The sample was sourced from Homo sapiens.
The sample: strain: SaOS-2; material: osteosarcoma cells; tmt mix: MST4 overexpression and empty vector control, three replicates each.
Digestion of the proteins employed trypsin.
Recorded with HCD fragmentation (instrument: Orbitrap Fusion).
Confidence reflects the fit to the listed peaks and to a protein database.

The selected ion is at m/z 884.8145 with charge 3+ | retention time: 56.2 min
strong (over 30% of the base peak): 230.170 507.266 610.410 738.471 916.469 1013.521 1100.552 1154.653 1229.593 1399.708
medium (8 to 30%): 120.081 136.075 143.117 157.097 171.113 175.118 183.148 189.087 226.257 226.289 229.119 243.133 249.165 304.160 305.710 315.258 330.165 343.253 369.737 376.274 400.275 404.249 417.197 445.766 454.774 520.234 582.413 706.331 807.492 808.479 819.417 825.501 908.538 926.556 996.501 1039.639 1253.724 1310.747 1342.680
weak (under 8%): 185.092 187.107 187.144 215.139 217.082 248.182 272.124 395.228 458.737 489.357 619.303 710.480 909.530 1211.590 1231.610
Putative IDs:
  (tmt)-IGPLQSTLDVGLESPPLSVSEER - 0.99
PTMs: a TMT 6/10/11-plex tag on the N-terminus; Precursor error: -0.1 ppm; Explained intensity: 81%; Backbone bonds with an ion: 20 of 22; Source protein: Ubiquitin-protein ligase E3C (UBE3C, Q15386); Position in protein: 659-681
Fragment ions: 1013.521 y(9); 1154.653 b(9); 610.410 b(4); 1100.552 y(10); 738.471 b(5); 230.170 cleaved tag; 916.469 y(8); 507.266 y(9)++; 1229.593 y(11); 1399.708 y(13); 926.556 b(7); 400.275 b(2); 1310.747 b(11); 175.118 y(1); 304.160 y(2); 706.331 y(6); 908.538 b(7)-H2O; 143.117 GL-CO internal; 825.501 b(6); 520.234 y(4); 343.253 b(1); 996.501 y(9)-NH3; 157.097 VG internal; 819.417 y(7); 582.413 a(4); 417.197 STLD internal; 807.492 b(6)-H2O; 315.258 a(1); 330.165 TLD internal; 1039.639 b(8); 171.113 GL internal; 189.087 ST internal; 229.119 LD internal; 1342.680 y(12); 1253.724 b(10); 243.133 LE internal; 808.479 b(6)-NH3; 909.530 b(7)-NH3; 272.124 DVG internal; 1211.590 y(11)-H2O; 619.303 y(5); 187.107 SV internal; 215.139 TL internal; 187.144 TL-CO internal; 217.082 ES internal; 185.092 SP internal; 458.737 y(8)++; 395.228 SPPL internal